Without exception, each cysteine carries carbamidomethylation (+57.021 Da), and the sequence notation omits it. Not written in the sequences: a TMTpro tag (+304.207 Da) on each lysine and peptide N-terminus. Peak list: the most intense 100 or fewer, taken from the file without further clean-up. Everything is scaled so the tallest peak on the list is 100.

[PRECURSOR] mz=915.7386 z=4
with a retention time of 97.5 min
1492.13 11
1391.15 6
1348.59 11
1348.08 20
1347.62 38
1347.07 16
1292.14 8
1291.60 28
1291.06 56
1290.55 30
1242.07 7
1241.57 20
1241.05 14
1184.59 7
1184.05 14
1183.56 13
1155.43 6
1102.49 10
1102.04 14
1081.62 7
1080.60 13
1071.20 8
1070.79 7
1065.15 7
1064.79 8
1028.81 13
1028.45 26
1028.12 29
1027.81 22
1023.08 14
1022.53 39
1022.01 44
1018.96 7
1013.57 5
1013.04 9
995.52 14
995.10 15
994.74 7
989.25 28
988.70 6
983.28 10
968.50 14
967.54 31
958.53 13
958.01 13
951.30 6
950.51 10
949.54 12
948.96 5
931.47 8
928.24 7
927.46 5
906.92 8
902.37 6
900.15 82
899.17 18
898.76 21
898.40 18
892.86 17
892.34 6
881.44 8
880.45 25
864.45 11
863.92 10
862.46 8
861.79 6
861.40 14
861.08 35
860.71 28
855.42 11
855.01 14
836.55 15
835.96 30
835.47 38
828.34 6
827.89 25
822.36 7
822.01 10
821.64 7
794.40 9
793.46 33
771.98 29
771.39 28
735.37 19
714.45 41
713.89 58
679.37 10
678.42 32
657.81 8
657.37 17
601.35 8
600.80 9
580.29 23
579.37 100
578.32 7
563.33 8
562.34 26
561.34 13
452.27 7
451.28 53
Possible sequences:
* KFTSQLLDQGTSQCYDVLSSDVQK | 99%
Mods: only the fixed ones; Chemical formula: C141[13C]21H262N34[15N]6O52S; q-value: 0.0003; Protein's organism: Homo sapiens; Precursor neutral mass: 3658.925 Da; Residues the ladder does not order: K1-Q5, G10-S12
Peak labels:
m/z 451.28: y1
m/z 579.37: y2
m/z 678.42: y3
m/z 793.46: y4
m/z 880.45: y5
m/z 967.54: y6
m/z 1080.60: y7
m/z 600.80: b5^2+
m/z 657.37: b6^2+
m/z 713.89: b7^2+
m/z 771.39: b8^2+
m/z 835.47: b9^2+
m/z 958.01: b12^2+
m/z 1022.01: b13^2+
m/z 1102.04: b14^2+
m/z 1183.56: b15^2+
m/z 1241.05: b16^2+
m/z 1291.06: b17^2+
m/z 1347.62: b18^2+
m/z 561.34: y2-H2O
m/z 562.34: y2-NH3
m/z 1013.04: b13-H2O^2+
m/z 864.45: y12-H2O^2+ or b10^2+
m/z 452.27: y1 13C
m/z 563.33: y2-NH3 13C
m/z 580.29: y2 13C
m/z 679.37: y3 13C
m/z 794.40: y4 13C
m/z 881.44: y5 13C
m/z 968.50: y6 13C
m/z 1081.62: y7 13C

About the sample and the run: Taxon: Homo sapiens. The sample: strain: Ramos; material: cells; extract: streptavidin enrichment of probe-labelled proteins (protein-directed ABPP); method: TMT multiplex, MS3, Orbitrap; multiplexed conditions: DMSO or competitors FWG-1A, FWG-1B, FWG-2A, FWG-2B (50 µM, 3 h) followed by alkyne probes FWG-3A, FWG-3B, FWG-4A, FWG-4B (10 µM, 1 h); fraction: 09. The sample was digested using trypsin. Frag. method: CID. Expect fragment mass errors of up to 0.5 m/z.